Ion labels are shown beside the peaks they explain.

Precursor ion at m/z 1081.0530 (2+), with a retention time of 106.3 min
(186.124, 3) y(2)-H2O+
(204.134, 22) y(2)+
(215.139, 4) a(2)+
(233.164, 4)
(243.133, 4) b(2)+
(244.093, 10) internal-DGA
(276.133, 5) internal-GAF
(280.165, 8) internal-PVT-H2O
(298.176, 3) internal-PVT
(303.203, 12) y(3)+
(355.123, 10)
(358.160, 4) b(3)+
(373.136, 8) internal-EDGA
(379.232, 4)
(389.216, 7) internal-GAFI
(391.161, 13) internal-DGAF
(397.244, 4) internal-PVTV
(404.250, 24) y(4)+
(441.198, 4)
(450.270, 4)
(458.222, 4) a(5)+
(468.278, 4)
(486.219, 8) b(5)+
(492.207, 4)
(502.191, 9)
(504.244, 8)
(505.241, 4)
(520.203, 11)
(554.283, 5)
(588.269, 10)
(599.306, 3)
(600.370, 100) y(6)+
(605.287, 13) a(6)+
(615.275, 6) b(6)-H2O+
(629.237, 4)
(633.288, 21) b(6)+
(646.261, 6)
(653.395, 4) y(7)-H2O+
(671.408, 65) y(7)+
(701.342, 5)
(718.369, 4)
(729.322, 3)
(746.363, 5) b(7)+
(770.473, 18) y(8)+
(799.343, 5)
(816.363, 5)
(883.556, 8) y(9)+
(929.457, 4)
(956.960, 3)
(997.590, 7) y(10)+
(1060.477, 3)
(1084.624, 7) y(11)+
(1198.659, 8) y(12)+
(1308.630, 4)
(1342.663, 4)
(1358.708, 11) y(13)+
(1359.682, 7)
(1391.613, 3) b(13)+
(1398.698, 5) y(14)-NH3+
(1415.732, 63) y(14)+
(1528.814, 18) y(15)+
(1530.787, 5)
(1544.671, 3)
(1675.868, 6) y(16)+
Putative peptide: IEDGAFIGC[+57.0215]NSNLVAPVTVGK (secure)
Mods: carbamidomethylation on C9
Elemental formula: C94H153N25O31S
Theoretical neutral mass: 2160.0885 Da
Intensity explained: 78%

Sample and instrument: Organism: Bacillus atrophaeus ATCC 9372. The sample: strain: ATCC 9372; material: spores; extract: SDS-PAGE single band, trypsin digest. Protein digestion was performed with trypsin. MS used: Q Exactive HF.